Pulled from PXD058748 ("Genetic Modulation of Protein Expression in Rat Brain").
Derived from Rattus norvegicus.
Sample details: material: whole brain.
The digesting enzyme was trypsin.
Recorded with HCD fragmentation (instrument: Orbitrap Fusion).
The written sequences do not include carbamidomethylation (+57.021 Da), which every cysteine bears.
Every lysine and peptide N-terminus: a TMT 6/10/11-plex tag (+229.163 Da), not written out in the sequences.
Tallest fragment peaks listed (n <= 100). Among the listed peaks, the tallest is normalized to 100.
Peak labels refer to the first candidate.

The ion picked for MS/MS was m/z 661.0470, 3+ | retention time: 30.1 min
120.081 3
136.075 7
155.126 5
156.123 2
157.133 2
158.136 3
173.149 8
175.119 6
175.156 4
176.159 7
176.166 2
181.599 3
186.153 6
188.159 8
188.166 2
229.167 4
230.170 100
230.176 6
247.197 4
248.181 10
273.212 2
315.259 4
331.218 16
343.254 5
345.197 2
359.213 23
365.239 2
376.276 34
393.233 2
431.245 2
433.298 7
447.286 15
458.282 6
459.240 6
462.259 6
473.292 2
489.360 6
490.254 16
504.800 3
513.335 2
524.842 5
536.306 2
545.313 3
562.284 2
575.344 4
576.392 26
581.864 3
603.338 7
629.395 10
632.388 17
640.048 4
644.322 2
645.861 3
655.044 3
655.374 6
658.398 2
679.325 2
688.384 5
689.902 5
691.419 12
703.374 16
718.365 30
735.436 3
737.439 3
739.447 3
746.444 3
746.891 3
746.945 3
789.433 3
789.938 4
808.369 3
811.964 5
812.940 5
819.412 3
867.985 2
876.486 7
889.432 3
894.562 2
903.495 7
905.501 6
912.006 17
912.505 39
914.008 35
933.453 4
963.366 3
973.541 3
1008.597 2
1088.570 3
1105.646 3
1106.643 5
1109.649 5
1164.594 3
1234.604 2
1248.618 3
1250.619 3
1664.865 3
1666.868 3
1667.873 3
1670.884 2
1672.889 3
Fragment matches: 376.28 [y1 +K]; 489.36 [y2 +L]; 576.39 [y3 +S]; 691.42 [y4 +D]; 524.84 [y5^2 +K]; 581.86 [y6^2 +N]; 632.39 [y7^2 +T]; 689.90 [y8^2 +D]; 746.44 [y9^2 +L]; 811.96 [y10^2 +M]; 359.21 [b1 +E]; 490.25 [b2 +M]; 603.34 [b3 +L]; 718.37 [b4 +D]; 819.41 [b5 +T]; 933.45 [b6 +N]; 645.86 [b7^2 +K]; 703.37 [b8^2 +D]; 746.89 [b9^2 +S]; 737.44 [y9-H2O^2]; 331.22 [a1]; 462.26 [a2]; 575.34 [a3]; 655.04 [precursor-H2O^3]; 655.37 [precursor-NH3^3]; 688.38 [int(DTNK)]; 230.17 [cleaved tag]; 746.95 [y9^2 iso1]
Matches: {"EMLDTNKDSLK": 0.99}
Mods: only the fixed ones
Precursor error: +1.1 ppm
Cleavages seen: 10 of 10
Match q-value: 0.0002
Order taken from the database: none